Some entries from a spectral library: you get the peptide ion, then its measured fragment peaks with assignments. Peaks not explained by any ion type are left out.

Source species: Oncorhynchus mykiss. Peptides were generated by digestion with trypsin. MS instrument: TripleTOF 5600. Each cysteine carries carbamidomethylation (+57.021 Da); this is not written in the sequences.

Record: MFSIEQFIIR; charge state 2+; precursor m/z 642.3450
251.1163:24 a2 / 279.1205:12 b2 / 288.2071:12 y2
348.1436:19 b3-18 / 503.2953:12 y8(2+) / 548.3574:17 y4
676.4186:26 y5 / 805.4547:28 y6 / 1005.5684:100 y8
1152.6453:25 y9
Estimated confidence: confident

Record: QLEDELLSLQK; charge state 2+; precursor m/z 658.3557
214.1548:11 a2 / 225.1241:9 b2-17 / 242.1501:11 b2
258.1446:12 y2-17 / 275.1696:8 y2 / 354.1678:10 b3-17
371.1921:8 b3 / 388.2515:11 y3 / 468.2151:14 b4-18
469.1935:22 b4-17 / 475.2850:50 y4 / 588.3716:29 y5
649.3513:85 precursor-18(2+) / 701.4531:34 y6 / 710.3450:100 b6-18
823.4159:15 b7-18 / 830.5032:20 y7 / 910.4650:13 b8-18
945.5190:36 y8 / 1056.5521:8 y9-18 / 1074.5674:57 y9
1187.6534:11 y10
Estimated confidence: confident

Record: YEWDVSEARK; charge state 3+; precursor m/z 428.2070
265.1165:100 a2 / 374.2537:27 y3 / 402.7156:28 y7(2+)
495.7484:89 y8(2+) / 560.2747:38 y9(2+) / 590.3213:83 y5
689.3967:55 y6 / 804.4298:61 y7
Estimated confidence: confident